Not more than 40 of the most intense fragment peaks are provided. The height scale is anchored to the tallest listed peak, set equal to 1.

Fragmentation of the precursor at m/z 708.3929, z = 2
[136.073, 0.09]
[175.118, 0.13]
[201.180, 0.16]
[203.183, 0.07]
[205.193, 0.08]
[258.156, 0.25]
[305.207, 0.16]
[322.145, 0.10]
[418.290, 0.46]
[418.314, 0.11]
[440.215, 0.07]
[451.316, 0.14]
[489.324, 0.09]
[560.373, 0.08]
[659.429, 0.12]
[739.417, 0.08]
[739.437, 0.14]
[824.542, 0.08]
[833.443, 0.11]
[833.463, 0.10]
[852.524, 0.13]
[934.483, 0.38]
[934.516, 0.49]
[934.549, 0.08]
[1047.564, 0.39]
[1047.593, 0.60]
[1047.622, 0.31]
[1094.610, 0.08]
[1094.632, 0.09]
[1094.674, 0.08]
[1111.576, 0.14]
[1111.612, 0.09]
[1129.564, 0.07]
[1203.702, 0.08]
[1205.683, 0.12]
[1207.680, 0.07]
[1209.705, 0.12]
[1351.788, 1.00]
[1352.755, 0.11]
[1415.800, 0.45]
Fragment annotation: y1 +R at 175.118, b1 +(itraq8)-I at 418.290, b4 +TGY at 739.437, b5 +L at 852.524, b7 +LE at 1094.632, y2-CH4SO at 258.156, y7-CH4SO at 833.443, y7-H2O 2+ at 440.215, imm(Y) at 136.073
Ranked matches: {"(itraq8)-ITGYLLEM(ox)R": "90%"}
PTMs: an iTRAQ 8-plex tag on the N-terminus and oxidation on M8
Molecular formula: C56[13C]7H106N15[15N]O18S
Calculated monoisotopic mass: 1414.7797 Da
Explained intensity: 19%
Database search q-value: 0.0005
Species: Felis catus
Measured neutral mass: 1414.771 Da
Order not fixed by the main ion series: T2-Y4, L6-E7

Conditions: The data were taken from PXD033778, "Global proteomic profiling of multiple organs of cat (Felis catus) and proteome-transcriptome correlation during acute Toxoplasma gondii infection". The sample was sourced from Felis catus. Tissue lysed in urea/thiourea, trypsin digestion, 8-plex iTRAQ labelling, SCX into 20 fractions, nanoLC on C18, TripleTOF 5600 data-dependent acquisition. Sample conditions: time: 7 days post-infection. The sample was digested using trypsin. The data come from TripleTOF 5600.